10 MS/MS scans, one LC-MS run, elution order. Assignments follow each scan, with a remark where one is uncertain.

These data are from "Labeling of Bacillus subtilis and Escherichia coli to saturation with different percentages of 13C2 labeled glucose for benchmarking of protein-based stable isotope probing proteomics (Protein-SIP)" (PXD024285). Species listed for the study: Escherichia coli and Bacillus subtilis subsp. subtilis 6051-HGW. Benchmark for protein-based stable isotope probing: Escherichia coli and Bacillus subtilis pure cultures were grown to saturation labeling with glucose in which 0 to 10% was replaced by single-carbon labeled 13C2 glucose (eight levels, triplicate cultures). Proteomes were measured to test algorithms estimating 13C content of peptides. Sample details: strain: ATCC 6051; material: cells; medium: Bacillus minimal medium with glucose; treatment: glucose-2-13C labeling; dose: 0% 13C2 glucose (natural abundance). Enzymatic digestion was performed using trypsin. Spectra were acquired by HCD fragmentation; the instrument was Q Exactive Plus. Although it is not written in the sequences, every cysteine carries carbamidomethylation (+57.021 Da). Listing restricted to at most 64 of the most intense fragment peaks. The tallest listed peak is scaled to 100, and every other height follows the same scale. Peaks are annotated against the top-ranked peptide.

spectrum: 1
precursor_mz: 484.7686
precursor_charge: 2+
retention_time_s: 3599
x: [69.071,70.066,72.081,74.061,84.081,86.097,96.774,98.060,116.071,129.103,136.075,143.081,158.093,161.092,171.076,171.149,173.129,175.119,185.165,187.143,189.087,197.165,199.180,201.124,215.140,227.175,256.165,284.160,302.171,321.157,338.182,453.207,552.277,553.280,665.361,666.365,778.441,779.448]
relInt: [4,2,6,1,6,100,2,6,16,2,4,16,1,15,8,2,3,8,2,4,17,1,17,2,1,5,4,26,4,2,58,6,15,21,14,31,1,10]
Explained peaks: -
Candidate peptides: none found
Some peaks fit a peptide that may have been co-isolated: STIIVDYR [z=2] - 175.119: y1 | 189.087: b2 | 302.171: b3 | 338.182: y2 | 453.207: y3 | 552.277: y4 | 665.361: y5 | 778.441: y6

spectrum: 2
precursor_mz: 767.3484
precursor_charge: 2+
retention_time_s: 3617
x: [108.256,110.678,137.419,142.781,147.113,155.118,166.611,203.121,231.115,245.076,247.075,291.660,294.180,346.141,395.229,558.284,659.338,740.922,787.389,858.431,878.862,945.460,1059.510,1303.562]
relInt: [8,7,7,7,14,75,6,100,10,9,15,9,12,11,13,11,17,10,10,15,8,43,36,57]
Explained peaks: 147.113: y1 | 203.121: a2 | 231.115: b2 | 245.076: internal-DE | 247.075: internal-MD | 294.180: y2 | 346.141: b3 | 395.229: y3 | 558.284: y4 | 659.338: y5 | 787.389: y6 | 858.431: y7 | 945.460: y8 | 1059.510: y9 | 1303.562: y11
Candidate peptides:
* VMDENSAQTYTFK 99%

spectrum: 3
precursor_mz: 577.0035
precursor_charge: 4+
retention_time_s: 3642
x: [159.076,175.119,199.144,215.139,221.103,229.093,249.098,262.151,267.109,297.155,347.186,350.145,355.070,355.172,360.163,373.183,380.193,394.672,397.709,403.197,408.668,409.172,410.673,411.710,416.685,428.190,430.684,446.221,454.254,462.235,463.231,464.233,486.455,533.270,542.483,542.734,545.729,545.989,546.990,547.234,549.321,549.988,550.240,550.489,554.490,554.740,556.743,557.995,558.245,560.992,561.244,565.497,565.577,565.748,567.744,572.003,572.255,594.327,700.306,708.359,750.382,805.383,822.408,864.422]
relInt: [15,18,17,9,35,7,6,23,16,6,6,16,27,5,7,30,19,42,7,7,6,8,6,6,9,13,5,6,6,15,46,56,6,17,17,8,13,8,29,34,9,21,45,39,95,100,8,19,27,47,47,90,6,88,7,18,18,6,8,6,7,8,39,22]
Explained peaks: -
Candidate peptides: not identified

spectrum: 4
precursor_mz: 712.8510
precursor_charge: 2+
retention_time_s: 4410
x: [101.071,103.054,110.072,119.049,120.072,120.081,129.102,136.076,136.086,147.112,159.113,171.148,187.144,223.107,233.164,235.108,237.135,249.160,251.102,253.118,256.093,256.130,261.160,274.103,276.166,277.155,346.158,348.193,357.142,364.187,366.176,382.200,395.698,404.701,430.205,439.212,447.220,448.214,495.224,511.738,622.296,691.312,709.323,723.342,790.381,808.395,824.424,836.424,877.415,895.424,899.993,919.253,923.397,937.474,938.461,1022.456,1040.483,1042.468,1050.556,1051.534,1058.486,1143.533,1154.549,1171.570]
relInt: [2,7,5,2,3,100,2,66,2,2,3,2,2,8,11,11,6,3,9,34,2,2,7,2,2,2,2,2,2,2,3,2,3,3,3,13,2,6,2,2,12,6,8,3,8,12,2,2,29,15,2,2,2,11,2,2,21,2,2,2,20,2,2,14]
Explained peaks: 101.071: imm Q | 110.072: imm H | 120.081: imm F | 136.076: imm Y | 223.107: internal-SY-CO | 233.164: internal-LF-CO | 235.108: y2-H2O | 237.135: b2 | 249.160: internal-YL-CO | 251.102: internal-SY | 253.118: y2 | 261.160: internal-LF | 277.155: internal-YL | 346.158: b6-H2O(2+) | 348.193: y3-H2O | 364.187: internal-SYL | 366.176: b3 | 395.698: b7-H2O(2+) | 404.701: b7(2+) | 439.212: b8-H2O(2+) | 448.214: b8(2+) | 622.296: b5 | 691.312: b6-H2O | 709.323: b6 | 790.381: b7-H2O | 808.395: b7 | 877.415: b8-H2O | 895.424: b8 | 1040.483: b9-H2O | 1058.486: b9 | 1154.549: b10-NH3 | 1171.570: b10
Candidate peptides:
* VHEQQSVSYLFS isolated at M+1 80%
* another sequence or form 20%

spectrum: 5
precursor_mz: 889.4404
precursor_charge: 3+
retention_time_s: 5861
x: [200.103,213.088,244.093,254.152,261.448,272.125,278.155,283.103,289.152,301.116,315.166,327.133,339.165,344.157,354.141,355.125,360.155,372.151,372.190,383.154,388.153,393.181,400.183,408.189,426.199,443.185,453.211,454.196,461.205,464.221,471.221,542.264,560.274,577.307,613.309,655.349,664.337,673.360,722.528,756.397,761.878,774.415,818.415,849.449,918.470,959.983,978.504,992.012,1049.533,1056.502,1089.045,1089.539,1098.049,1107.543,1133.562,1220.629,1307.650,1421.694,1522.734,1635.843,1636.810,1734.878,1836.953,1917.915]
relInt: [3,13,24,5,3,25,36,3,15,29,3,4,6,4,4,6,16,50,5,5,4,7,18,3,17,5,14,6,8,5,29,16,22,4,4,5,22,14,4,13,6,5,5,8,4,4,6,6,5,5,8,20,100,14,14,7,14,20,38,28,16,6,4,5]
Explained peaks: -
Candidate peptides: no confident match

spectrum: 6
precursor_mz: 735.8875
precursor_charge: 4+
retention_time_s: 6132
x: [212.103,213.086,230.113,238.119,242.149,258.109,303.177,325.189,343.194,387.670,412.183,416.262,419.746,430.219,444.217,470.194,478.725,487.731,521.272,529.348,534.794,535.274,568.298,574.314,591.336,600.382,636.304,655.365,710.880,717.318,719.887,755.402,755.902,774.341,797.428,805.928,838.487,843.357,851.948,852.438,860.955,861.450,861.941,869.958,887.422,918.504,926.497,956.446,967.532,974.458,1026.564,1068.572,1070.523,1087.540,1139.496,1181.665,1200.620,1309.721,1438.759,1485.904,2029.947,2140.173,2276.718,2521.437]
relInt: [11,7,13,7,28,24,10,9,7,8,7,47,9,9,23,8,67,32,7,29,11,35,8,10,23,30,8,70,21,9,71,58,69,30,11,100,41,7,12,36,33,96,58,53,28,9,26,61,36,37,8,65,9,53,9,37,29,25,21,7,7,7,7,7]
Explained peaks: -
Candidate peptides: not identified

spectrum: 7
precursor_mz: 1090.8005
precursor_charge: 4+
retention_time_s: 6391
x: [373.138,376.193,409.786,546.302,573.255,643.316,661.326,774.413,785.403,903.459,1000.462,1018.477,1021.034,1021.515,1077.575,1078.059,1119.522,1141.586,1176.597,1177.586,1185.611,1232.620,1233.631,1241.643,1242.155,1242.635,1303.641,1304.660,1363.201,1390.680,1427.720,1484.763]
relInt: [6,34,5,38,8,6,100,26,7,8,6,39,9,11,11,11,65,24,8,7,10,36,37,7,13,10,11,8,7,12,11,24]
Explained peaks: -
Candidate peptides: no reliable match

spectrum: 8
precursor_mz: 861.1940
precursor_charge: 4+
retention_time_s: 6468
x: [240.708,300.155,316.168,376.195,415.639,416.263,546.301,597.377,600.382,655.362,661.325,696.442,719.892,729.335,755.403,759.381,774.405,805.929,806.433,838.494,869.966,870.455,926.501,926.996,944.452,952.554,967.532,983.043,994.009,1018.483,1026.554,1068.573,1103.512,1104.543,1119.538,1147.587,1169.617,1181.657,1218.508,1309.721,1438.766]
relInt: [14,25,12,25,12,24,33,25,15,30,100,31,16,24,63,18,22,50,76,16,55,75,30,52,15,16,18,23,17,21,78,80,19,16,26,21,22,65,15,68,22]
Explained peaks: -
Candidate peptides: unassigned

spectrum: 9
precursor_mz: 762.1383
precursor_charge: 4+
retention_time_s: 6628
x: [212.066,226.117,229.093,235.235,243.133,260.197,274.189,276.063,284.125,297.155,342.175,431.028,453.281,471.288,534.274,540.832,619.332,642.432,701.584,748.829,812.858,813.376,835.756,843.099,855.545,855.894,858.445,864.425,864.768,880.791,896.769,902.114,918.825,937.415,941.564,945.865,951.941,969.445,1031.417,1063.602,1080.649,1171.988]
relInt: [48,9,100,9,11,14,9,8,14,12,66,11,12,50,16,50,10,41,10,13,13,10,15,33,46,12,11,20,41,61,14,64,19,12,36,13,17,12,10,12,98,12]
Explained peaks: -
Candidate peptides: none found

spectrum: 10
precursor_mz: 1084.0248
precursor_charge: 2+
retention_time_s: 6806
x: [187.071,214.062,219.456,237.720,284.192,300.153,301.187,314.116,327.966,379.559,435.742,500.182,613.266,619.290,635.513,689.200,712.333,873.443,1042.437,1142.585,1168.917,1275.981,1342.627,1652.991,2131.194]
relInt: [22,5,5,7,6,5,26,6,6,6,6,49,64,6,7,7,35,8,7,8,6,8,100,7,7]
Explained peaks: -
Candidate peptides: no confident match